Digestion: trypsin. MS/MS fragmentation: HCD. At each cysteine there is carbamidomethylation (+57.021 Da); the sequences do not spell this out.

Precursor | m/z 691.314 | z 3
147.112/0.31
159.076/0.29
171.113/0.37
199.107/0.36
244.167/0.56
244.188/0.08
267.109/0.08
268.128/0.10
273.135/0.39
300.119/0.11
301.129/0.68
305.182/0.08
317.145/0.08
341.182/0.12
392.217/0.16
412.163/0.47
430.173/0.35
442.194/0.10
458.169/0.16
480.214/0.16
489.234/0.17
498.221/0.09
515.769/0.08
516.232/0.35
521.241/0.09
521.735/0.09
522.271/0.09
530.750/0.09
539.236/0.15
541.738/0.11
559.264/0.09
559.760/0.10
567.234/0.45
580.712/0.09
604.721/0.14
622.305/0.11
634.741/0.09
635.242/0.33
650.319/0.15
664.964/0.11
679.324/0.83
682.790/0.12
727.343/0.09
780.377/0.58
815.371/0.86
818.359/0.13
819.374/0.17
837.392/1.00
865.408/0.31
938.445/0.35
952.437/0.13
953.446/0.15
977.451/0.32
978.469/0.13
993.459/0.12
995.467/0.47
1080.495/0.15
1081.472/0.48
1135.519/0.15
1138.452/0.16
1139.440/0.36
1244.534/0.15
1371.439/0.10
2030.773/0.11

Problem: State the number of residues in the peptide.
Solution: Its length is 23 residues.

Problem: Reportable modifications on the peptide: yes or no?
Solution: No reportable modification.

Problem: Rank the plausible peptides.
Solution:
1. PTSTESGTGTGTGTGTGTESGTK - near certain

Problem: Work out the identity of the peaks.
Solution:
y1: 147.11
y3: 305.18
y4: 392.22
y6: 622.31
y7: 679.32
y8: 780.38
y9: 837.39
y10: 938.45
y11: 995.47
b2: 199.11
b5: 516.23
b9: 818.36
y9-H2O: 819.37
y11-H2O: 977.45
y11-H2O++: 489.23
y13-H2O: 1135.52
b3-H2O: 268.13
b5-H2O: 498.22
a2: 171.11
int GTGT: 317.15

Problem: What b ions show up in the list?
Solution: b2, b5 and b9.

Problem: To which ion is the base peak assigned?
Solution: The signal at m/z 837.392 is annotated y9: the last 9 residues (GTGTESGTK), charge 1+.